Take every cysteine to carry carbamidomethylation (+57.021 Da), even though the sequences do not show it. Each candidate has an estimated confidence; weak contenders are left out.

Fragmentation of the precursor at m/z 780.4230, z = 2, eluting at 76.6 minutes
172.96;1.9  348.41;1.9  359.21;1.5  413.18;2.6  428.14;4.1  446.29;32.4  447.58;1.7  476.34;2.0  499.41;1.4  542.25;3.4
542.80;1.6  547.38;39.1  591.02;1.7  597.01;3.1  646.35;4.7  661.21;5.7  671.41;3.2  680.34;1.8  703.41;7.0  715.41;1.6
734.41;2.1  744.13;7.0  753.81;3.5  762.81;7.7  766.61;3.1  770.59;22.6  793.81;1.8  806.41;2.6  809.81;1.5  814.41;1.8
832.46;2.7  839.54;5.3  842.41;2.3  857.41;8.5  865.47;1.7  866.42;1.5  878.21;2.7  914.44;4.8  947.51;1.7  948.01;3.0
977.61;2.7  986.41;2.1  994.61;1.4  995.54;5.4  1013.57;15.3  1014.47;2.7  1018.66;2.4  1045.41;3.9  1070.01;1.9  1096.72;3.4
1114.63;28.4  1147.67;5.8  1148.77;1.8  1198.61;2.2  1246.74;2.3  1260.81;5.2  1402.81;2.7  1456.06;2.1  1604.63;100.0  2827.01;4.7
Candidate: TVLVEADEGVTPTTK
Match confidence: high
PTMs: none
Formula: C67H114N16O26
Calculated mass: 1558.8090 Da
Error: +14.4 ppm
Matched intensity: 46%
Bonds covered: 9 of 14
Source protein: Acetyl-CoA acetyltransferase (dnm_074420, A0A975GRY0)
Position in protein: 214-228
Taxon: Desulfonema magnum
Observed mass: 1558.831 Da
Order not fixed by the main ion series: T1-L3, P12-K15
Peak identities:
ion	m/z
b4	413.18
y4-H2O	428.14
y4	446.29
b5	542.25
y5	547.38
y6	646.35
y13-H2O 2+	671.41
y7	703.41
y8-H2O	814.41
y8	832.46
b8-H2O	839.54
b8	857.41
b9	914.44
y9	947.51
b10-H2O	995.54
b10	1013.57
b10 M+1	1014.47
y10	1018.66
b11-H2O	1096.72
b11	1114.63
y11	1147.67
y11 M+1	1148.77
y12	1246.74

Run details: Sample species: Desulfonema magnum str. Montpellier. The sample: material: cells; medium: 4-hydroxybenzoate; extract: whole-cell lysate, in-solution tryptic digest (shotgun). The protein sample was treated with trypsin for digestion. Which instrument? Bruker Daltonics amaZon series. Expect fragment mass errors of up to 0.5 m/z.